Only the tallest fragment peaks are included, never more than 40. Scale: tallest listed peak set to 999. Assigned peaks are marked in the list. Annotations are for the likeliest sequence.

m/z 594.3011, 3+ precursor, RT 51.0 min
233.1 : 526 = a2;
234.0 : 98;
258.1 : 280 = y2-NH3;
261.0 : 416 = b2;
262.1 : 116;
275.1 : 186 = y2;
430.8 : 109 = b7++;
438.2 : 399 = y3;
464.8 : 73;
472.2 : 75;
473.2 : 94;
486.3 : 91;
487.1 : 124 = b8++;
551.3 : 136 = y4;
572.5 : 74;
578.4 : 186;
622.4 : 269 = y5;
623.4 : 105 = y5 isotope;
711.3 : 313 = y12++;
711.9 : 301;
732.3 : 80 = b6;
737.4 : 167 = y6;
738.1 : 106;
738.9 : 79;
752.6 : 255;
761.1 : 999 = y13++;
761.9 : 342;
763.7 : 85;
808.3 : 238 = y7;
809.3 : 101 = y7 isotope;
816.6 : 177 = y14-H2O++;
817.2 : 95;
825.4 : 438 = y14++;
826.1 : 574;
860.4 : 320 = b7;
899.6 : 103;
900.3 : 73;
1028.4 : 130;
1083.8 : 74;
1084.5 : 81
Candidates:
1) MEVTRDQLADALYQK, probability 99%
Molecular formula: C76H125N21O26S | Monoisotopic mass: 1779.8825 Da | Matched intensity: 63% | Cleavages seen: 11 of 14 | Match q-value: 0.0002 | Residues the ladder does not order: T4-D6, Q14-K15

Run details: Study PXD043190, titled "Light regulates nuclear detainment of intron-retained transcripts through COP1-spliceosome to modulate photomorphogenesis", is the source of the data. Taxon: Arabidopsis thaliana. Sample conditions: genotype: DCS6 overexpression (YFP tag); treatment: immunoprecipitation bait DCS6 (YFP tag). Protease for the digest: trypsin. Which instrument and fragmentation? Orbitrap Fusion and HCD. Low-resolution MS/MS; allow 0.5 m/z on fragment masses.